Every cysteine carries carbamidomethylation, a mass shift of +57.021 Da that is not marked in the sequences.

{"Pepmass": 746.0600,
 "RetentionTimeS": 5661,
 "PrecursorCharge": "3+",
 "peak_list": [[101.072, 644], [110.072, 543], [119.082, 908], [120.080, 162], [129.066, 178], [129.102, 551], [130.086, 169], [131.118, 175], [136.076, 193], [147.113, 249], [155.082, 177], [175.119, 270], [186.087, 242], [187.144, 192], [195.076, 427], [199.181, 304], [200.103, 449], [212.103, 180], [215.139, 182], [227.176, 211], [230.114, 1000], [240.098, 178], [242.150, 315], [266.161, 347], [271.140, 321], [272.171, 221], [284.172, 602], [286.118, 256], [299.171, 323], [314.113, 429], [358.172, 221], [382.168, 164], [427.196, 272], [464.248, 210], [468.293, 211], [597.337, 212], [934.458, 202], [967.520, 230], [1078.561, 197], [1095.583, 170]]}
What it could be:
- TQQAAQAN[Deamidated]ITLQEQIEAIHK, 0.40
- TQQAAQANITLQEQIEAIHK as its M+1 isotope, 0.25
- TQQAAQ[Deamidated]ANITLQEQIEAIHK, 0.20
Taxon: Homo sapiens
Assignments (top candidate):
- 147.113: y1
- 284.172: y2
- 468.293: y4
- 597.337: y5
- 299.171: y5++
- 967.520: y8
- 1095.583: y9
- 230.114: b2
- 358.172: b3
- 129.102: y1-H2O
- 130.086: y1-NH3
- 266.161: y2-H2O
- 1078.561: y9-NH3
- 212.103: b2-H2O
- 271.140: int. QAA
- 101.072: imm Q
- 110.072: imm H

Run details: Source species: Homo sapiens. Recorded for this sample: material: peripheral blood mononuclear cells; treatment: untreated control; extract: nuclear proteins; method: Q Exactive LC-MS/MS. Digested with trypsin. Fragmentation by HCD.